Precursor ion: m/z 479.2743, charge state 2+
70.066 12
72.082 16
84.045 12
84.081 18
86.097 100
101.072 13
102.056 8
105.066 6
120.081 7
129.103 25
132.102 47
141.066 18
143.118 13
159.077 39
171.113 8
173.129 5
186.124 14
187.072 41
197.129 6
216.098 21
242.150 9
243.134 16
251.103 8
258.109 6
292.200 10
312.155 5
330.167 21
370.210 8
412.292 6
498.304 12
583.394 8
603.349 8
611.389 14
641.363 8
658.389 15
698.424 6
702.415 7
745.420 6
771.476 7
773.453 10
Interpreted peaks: 132.10 is y1, 658.39 is y6, 771.48 is y7, 187.07 is b2, 641.36 is y6-NH3, 159.08 is a2, 143.12 is internal-LG-CO, 171.11 is internal-LG, 186.12 is internal-GK, 243.13 is internal-EL, 412.29 is internal-LGKI, 84.05 is imm. E-H2O, 84.08 is imm. K-NH3, 86.10 is imm. L/I, 102.06 is imm. E
ID: GELGKINNL, probability 90%
Modifications: none | Elemental formula: C41H72N12O14 | Calculated monoisotopic mass: 956.5291 Da | Precursor error: +5.2 ppm | Organism: Homo sapiens | Neutral mass: 956.534 Da | Order not shown by the fragments: G1-E2, G4-N8
Probably co-isolated: GEAVDRSLL, 2+, precursor 480.26. Ions: 258.11 is b3, 603.35 is y5, 702.42 is y6, 773.45 is y7

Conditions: The sample derives from Homo sapiens. Prep note: protease digestion skipped. The instrument was Q Exactive HF, and the fragmentation method was HCD.